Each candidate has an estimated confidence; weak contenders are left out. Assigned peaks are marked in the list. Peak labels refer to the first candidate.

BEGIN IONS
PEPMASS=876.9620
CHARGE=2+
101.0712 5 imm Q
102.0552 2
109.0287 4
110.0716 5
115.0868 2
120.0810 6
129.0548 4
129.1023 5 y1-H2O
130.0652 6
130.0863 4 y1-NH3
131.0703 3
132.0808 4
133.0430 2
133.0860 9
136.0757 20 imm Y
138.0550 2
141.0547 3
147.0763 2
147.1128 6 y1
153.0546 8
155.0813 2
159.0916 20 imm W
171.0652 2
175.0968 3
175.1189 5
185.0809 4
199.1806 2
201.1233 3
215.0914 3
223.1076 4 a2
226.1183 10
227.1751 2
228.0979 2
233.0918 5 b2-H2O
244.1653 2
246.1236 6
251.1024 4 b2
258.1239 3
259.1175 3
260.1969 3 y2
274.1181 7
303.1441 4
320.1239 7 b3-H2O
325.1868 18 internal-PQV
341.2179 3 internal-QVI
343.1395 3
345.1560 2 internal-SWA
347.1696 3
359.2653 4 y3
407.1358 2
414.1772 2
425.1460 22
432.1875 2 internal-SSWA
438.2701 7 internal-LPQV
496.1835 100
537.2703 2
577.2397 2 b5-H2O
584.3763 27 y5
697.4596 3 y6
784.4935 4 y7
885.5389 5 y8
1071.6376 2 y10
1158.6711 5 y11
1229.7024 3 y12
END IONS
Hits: {"YSSWASSVTSLPQVIK": "99%"}
Mods: none; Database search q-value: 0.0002; Residues whose order the peaks leave open: Y1-S2, S3-W4, S7-V8, P12-Q13

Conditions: The sample was prepared from Rattus norvegicus. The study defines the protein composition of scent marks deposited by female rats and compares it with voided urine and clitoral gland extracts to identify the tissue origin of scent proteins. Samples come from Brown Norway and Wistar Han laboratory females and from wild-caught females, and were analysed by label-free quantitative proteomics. Scent marks, urine or clitoral gland extracts diluted in 25 mM ammonium bicarbonate, in-solution trypsin digestion; nanoLC C18 (50 cm) 3-40% acetonitrile gradient, Q Exactive or Q Exactive HF, DDA top-10 HCD, label-free quantification. Sample conditions: method: nanoLC-MS/MS, data-dependent acquisition, label-free. The digesting enzyme was trypsin.